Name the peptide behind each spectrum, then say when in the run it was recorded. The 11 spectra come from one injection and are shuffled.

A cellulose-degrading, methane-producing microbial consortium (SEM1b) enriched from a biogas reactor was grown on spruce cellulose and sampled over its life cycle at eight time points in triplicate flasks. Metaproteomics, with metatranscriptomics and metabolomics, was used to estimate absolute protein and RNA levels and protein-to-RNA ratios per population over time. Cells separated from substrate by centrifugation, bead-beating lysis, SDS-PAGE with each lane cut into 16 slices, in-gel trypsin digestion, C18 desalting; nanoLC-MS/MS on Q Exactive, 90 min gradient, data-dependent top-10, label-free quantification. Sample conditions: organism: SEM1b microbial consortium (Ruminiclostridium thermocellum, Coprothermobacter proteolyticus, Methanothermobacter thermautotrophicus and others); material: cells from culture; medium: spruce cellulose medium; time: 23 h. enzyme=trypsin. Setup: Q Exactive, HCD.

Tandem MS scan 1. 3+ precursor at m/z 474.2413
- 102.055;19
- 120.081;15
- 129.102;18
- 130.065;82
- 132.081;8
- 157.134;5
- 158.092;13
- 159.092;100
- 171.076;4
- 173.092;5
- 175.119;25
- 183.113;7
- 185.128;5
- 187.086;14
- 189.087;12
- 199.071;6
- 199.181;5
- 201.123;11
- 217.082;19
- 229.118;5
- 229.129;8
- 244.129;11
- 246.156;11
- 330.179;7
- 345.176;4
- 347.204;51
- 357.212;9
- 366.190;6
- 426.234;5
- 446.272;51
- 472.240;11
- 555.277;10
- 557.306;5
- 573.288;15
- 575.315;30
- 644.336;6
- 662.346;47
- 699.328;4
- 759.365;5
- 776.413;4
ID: KDIDTWSEVTAR
Estimated confidence: very high, 99%
Labelled peaks:
102.055,imm E
158.092,y1-NH3
159.092,imm W
173.092,TA internal
175.119,y1
183.113,VT-H2O internal
189.087,DT-CO internal
199.071,DT-H2O internal
201.123,VT internal
217.082,DT internal
229.118,DI internal
229.129,y2-NH3
244.129,b2
246.156,y2
330.179,y3-NH3
347.204,y3
357.212,b3
446.272,y4
472.240,b4
555.277,b5-H2O
557.306,y5-H2O
573.288,b5
575.315,y5
644.336,y6-H2O
662.346,y6
759.365,b6
Recorded at 23.9 min

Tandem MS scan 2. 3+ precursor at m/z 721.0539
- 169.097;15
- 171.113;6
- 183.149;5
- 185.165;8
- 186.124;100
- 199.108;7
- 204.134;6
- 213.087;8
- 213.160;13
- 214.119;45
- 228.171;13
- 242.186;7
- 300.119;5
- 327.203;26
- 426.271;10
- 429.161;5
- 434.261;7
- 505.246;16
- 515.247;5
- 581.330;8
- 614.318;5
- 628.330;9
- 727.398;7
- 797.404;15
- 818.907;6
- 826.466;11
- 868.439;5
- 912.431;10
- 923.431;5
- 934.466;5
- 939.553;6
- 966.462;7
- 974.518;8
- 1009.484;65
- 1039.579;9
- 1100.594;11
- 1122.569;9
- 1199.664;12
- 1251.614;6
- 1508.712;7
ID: NVLVVKEQELPDSEFSTVK
Estimated confidence: very high, 99%
Labelled peaks:
185.165,VL-CO internal
186.124,a2
213.087,PD internal
213.160,VL internal
214.119,b2
228.171,y2-H2O
300.119,PDS internal
327.203,b3
426.271,b4
429.161,PDSE internal
434.261,y4
505.246,y9++
515.247,KEQE internal
581.330,y5
797.404,y7
818.907,y14++
868.439,y15++
912.431,y8
974.518,y17++
1009.484,y9
1039.579,b9
1122.569,y10
1251.614,y11
1508.712,y13
Recorded at 35.2 min

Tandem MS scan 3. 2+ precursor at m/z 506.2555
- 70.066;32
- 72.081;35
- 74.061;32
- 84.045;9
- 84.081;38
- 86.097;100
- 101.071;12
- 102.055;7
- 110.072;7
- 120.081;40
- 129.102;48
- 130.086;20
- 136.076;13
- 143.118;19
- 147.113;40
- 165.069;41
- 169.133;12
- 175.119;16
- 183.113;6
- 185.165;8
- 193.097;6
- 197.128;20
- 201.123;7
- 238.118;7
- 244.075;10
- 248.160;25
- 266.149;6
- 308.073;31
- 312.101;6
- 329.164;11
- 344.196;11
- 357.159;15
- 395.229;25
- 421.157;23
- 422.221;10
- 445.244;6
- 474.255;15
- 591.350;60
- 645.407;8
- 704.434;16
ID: M[Oxidation]C[Carbamidomethyl]LPVFTK
Estimated confidence: very high, 99%
Labelled peaks:
70.066,imm P
72.081,imm V
74.061,imm T
84.081,imm K-NH3
86.097,imm L/I
120.081,imm F
129.102,y1-H2O
130.086,y1-NH3
147.113,y1
169.133,PV-CO internal
197.128,PV internal
244.075,b2-CH4SO
248.160,y2
308.073,b2
344.196,PVF internal
357.159,b3-CH4SO
395.229,y3
421.157,b3
445.244,PVFT internal
474.255,prec-CH4SO++
591.350,y5
704.434,y6
Recorded at 28.8 min

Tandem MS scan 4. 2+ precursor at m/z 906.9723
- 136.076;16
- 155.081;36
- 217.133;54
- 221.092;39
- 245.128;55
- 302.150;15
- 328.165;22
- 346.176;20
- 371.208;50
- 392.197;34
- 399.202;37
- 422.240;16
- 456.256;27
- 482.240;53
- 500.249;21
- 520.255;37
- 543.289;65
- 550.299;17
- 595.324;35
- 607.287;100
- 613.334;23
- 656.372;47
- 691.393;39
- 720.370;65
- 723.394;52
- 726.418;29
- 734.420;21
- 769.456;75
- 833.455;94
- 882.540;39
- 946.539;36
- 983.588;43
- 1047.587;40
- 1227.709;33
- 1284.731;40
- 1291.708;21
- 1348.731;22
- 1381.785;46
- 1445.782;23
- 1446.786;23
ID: YGFPGPFTILISPTM[Oxidation]R
Estimated confidence: very high, 99%
Labelled peaks:
136.076,imm Y
221.092,b2
302.150,GFP internal
328.165,PFT-H2O internal
346.176,PFT internal
399.202,FPGP internal
456.256,y4-CH4SO
500.249,PGPFT internal
520.255,y4
543.289,y5-CH4SO
607.287,y5
613.334,PGPFTI internal
656.372,y6-CH4SO
691.393,y13-CH4SO++
720.370,y6
723.394,y13++
769.456,y7-CH4SO
833.455,y7
882.540,y8-CH4SO
946.539,y8
983.588,y9-CH4SO
1047.587,y9
1227.709,y11-CH4SO
1284.731,y12-CH4SO
1291.708,y11
1348.731,y12
1381.785,y13-CH4SO
1445.782,y13
1446.786,y13 isotope
Recorded at 62.7 min

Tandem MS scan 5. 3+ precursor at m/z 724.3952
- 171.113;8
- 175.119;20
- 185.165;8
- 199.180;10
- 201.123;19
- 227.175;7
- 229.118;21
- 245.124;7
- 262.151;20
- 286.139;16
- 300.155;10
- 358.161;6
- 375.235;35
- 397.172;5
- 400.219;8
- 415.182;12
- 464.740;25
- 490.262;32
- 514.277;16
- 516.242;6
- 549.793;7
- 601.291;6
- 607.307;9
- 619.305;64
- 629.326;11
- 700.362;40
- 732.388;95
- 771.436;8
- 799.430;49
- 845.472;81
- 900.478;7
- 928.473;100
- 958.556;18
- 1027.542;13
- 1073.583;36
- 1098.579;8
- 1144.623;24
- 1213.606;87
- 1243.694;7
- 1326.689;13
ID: TREELAVEVADILLEDLSR
Estimated confidence: very high, 99%
Labelled peaks:
171.113,AV internal
175.119,y1
199.180,IL-CO internal
201.123,LS internal
227.175,IL internal
229.118,VE internal
245.124,y2-NH3
262.151,y2
286.139,VAD internal
300.155,AVE internal
358.161,LED internal
375.235,y3
400.219,b7++
415.182,EVAD internal
464.740,b8++
490.262,y4
514.277,b9++
516.242,b4
549.793,b10++
601.291,y5-H2O
607.307,b11++
619.305,y5
629.326,b5
700.362,b6
732.388,y6
771.436,a7
799.430,b7
845.472,y7
900.478,a8
928.473,b8
958.556,y8
1027.542,b9
1073.583,y9
1098.579,b10
1144.623,y10
1213.606,b11
1243.694,y11
1326.689,b12
Recorded at 72.2 min

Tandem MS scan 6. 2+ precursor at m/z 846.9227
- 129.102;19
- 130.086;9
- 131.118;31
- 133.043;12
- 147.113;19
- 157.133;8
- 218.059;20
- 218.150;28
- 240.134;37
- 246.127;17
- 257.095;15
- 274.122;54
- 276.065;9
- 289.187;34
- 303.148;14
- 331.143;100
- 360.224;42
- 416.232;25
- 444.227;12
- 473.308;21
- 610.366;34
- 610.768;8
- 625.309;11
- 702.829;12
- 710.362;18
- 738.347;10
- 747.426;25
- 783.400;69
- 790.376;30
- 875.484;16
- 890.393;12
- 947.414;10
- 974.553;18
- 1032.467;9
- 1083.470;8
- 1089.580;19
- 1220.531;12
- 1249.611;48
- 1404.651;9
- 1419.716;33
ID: IC[Carbamidomethyl]GIC[Carbamidomethyl]DVQHHLAAAK
Estimated confidence: very high, 99%
Labelled peaks:
129.102,y1-H2O
130.086,y1-NH3
133.043,imm C(cam)
147.113,y1
218.059,C[Carbamidomethyl]G internal
218.150,y2
246.127,a2
274.122,b2
276.065,C[Carbamidomethyl]D internal
289.187,y3
303.148,a3
331.143,b3
360.224,y4
416.232,a4
444.227,b4
473.308,y5
610.366,y6
610.768,b10++
625.309,y11++
702.829,b12++
710.362,y13++
738.347,b13++
747.426,y7
790.376,y14++
875.484,y8
974.553,y9
1083.470,b9
1089.580,y10
1220.531,b10
1249.611,y11
1404.651,b12
1419.716,y13
Recorded at 21.6 min

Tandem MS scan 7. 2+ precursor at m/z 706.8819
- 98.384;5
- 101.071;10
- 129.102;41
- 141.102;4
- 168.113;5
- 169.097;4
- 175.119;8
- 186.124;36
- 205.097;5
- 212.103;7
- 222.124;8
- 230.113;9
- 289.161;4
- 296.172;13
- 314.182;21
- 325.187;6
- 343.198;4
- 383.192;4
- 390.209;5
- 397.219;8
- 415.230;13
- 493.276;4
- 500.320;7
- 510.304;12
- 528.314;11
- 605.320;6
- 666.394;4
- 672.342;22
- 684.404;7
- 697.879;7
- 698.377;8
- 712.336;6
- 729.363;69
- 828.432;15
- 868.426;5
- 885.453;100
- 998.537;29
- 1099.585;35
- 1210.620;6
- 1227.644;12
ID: GKQTIGVGPGQTNR
Estimated confidence: very high, 99%
Labelled peaks:
101.071,imm Q
168.113,b2-H2O
169.097,b2-NH3
175.119,y1
186.124,b2
212.103,GPG internal
230.113,QT internal
289.161,y2
296.172,b3-H2O
314.182,b3
325.187,QTI-H2O internal
343.198,QTI internal
390.209,y3
397.219,b4-H2O
415.230,b4
500.320,a5
510.304,b5-H2O
528.314,b5
605.320,y12-H2O++
666.394,b7-H2O
672.342,y6
684.404,b7
697.879,prec-H2O++
698.377,prec-NH3++
712.336,y7-NH3
729.363,y7
828.432,y8
868.426,y9-NH3
885.453,y9
998.537,y10
1099.585,y11
1210.620,y12-NH3
1227.644,y12
Recorded at 13.7 min

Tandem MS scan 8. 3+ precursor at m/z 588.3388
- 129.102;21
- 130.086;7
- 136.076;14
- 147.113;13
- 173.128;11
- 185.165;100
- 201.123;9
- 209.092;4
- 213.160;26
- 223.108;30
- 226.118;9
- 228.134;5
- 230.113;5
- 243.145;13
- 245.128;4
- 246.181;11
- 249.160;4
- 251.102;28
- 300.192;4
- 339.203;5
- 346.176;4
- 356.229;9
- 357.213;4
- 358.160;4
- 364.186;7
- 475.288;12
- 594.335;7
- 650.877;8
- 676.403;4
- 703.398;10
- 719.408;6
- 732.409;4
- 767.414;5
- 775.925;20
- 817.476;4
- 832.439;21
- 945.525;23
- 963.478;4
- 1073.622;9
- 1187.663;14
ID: VISYINKIEDITQVK
Estimated confidence: very high, 99%
Labelled peaks:
129.102,y1-H2O
130.086,y1-NH3
136.076,imm Y
147.113,y1
173.128,IS-CO internal
185.165,a2
201.123,IS internal
213.160,b2
223.108,SY-CO internal
228.134,IN internal
230.113,TQ internal
243.145,NK internal
246.181,y2
251.102,SY internal
300.192,b3
346.176,ISY-H2O internal
356.229,y3-H2O
357.213,y3-NH3
358.160,IED internal
364.186,ISY internal
475.288,y4
594.335,y10++
650.877,y11++
703.398,y6
732.409,y12++
767.414,y13-NH3++
775.925,y13++
832.439,y7
945.525,y8
1073.622,y9
1187.663,y10
Recorded at 40.2 min

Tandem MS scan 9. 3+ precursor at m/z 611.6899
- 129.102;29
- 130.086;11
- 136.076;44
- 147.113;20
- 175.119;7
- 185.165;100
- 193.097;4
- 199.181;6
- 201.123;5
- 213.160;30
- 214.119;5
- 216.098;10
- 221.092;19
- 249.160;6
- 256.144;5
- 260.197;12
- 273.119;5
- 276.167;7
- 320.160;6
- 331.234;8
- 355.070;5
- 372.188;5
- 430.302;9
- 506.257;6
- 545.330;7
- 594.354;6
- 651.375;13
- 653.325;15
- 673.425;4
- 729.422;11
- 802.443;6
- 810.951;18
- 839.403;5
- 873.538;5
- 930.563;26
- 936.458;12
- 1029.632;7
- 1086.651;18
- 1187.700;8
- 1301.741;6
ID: VIYGVNTGVGSLKDVALK
Estimated confidence: very high, 99%
Labelled peaks:
129.102,y1-H2O
130.086,y1-NH3
136.076,imm Y
147.113,y1
185.165,a2
193.097,YG-CO internal
201.123,SL internal
213.160,b2
214.119,VN internal
216.098,NT internal
221.092,YG internal
260.197,y2
273.119,NTG internal
320.160,YGV internal
331.234,y3
372.188,GVNT internal
430.302,y4
545.330,y5
594.354,y12++
651.375,y13++
673.425,y6
729.422,y15++
802.443,y16-NH3++
810.951,y16++
873.538,y8
930.563,y9
1029.632,y10
1086.651,y11
1187.700,y12
1301.741,y13
Recorded at 37.1 min

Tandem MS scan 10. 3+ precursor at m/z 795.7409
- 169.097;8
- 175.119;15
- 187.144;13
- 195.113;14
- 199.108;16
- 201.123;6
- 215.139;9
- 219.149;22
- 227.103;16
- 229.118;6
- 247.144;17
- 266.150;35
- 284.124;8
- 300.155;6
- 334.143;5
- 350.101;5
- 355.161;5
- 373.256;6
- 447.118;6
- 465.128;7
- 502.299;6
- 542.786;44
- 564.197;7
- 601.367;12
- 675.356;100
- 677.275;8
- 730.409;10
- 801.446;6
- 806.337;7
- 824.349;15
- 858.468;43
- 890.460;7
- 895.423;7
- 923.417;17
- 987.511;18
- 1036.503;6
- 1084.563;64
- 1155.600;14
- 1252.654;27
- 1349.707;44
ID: FVIDDSM[Oxidation]VLPPAPEGAEVEVVR
Estimated confidence: very high, 99%
Labelled peaks:
169.097,PA internal
175.119,y1
195.113,PP internal
199.108,PE-CO internal
201.123,ID-CO internal
219.149,a2
227.103,PE internal
229.118,ID internal
247.144,b2
266.150,PPA internal
284.124,PEG internal
300.155,AEV internal
334.143,SM[Oxidation]V internal
350.101,DSM[Oxidation] internal
355.161,APEG internal
373.256,y3
465.128,DDSM[Oxidation] internal
502.299,y4
542.786,y10++
601.367,y5
675.356,y13++
730.409,y6
801.446,y7
806.337,b7-H2O
824.349,b7
858.468,y8
895.423,a8
923.417,b8
987.511,y9
1036.503,b9
1084.563,y10
1155.600,y11
1252.654,y12
1349.707,y13
Recorded at 51.5 min

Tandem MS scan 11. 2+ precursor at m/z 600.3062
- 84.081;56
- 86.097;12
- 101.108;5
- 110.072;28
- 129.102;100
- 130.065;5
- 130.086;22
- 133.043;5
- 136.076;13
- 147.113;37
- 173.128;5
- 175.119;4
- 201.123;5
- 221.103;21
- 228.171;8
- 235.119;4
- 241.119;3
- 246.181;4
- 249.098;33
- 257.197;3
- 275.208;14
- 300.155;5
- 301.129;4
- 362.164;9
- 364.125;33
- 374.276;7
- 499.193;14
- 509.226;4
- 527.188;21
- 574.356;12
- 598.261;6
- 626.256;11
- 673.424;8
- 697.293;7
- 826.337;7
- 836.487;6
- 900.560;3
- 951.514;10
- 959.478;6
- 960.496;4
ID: [Gln->pyro-Glu]-QHDYVAEVKK
Estimated confidence: very high, 99%
Labelled peaks:
84.081,imm K-NH3
101.108,imm K
110.072,imm H
129.102,y1-H2O
130.086,y1-NH3
136.076,imm Y
147.113,y1
221.103,a2
228.171,VK internal
249.098,b2
257.197,y2-H2O
275.208,y2
300.155,VAE internal
364.125,b3
374.276,y3
499.193,a4
527.188,b4
574.356,y5
598.261,a5
626.256,b5
673.424,y6
697.293,b6
826.337,b7
836.487,y7
951.514,y8
Recorded at 15.4 min